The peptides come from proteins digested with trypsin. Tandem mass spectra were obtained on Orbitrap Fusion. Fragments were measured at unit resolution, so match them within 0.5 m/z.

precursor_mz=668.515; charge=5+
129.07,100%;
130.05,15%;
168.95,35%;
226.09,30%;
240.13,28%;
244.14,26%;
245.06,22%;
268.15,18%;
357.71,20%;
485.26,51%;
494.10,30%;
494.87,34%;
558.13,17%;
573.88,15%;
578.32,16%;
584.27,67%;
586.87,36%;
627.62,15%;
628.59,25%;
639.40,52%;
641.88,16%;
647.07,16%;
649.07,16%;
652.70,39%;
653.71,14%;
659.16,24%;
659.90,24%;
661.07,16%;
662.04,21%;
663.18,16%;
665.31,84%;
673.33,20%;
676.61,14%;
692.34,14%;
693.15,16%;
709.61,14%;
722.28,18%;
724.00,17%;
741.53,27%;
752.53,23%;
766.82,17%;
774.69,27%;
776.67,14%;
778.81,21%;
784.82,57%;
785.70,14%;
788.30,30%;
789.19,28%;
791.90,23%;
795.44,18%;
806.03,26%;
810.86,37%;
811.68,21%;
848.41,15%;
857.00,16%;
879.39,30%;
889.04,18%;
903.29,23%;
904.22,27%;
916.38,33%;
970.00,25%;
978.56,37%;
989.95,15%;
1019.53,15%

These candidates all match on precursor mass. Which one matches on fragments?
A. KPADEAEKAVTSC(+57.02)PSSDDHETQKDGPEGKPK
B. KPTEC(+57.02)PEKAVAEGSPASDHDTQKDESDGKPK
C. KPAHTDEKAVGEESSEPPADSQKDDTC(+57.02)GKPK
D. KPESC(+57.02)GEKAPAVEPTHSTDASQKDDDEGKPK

KPESC(+57.02)GEKAPAVEPTHSTDASQKDDDEGKPK, option D. Matching the b and y ions to the spectrum gives 7 for A, 10 for B, 9 for C and 22 for D.

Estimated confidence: 0.99
Annotation: y1-H2O+ 129.07; b2+ 226.09; y2+ 244.14; b9++ 494.10; b11++ 578.32; y16+++ 586.87; y18+++ 652.70; b6+ 659.16; y6+ 673.33; b13++ 692.34; y22+++ 784.82; y7+ or b7+ 788.30; y15++ 810.86; y16++ 879.39; y8+ 903.29; b8+ 916.38; y18++ 978.56